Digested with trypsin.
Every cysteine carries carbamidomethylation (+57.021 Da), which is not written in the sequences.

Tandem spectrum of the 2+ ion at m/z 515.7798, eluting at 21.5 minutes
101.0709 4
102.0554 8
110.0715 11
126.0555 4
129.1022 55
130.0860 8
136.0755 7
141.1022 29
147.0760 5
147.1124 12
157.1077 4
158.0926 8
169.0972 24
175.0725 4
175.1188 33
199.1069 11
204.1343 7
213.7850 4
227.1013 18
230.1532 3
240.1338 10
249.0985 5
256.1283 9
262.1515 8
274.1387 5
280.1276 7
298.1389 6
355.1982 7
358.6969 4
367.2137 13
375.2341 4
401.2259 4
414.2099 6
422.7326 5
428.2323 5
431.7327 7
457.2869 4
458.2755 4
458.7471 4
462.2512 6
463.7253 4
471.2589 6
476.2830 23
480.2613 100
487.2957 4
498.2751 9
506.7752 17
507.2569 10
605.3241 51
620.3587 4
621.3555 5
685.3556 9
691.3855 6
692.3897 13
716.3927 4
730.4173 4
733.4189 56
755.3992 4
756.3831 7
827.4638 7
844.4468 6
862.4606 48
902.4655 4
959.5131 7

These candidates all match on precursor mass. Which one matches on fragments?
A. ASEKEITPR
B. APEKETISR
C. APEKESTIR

Option B. b and y ions matched: 3 for A, 13 for B and 11 for C.

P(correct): 0.99
What each peak is: y8 2+ at 480.2613, y6 at 733.4189, y5 at 605.3241, y7 at 862.4606, y1 at 175.1188, a2 at 141.1022, b2 at 169.0972, y4 at 476.2830, internal PE at 227.1013, precursor-H2O 2+ at 506.7752, y6 2+ at 367.2137, internal PE-CO at 199.1069, immonium E at 102.0554, y1-NH3 at 158.0926, y2 at 262.1515, b3-H2O at 280.1276, y8 at 959.5131, y7 2+ at 431.7327, internal PEK at 355.1982, b3 at 298.1389, y8-H2O 2+ at 471.2589, y7-H2O at 844.4468, y7-H2O 2+ at 422.7326, y3 at 375.2341, y4-H2O at 458.2755, y6-NH3 at 716.3927, y1-H2O at 157.1077, y6-NH3 2+ at 358.6969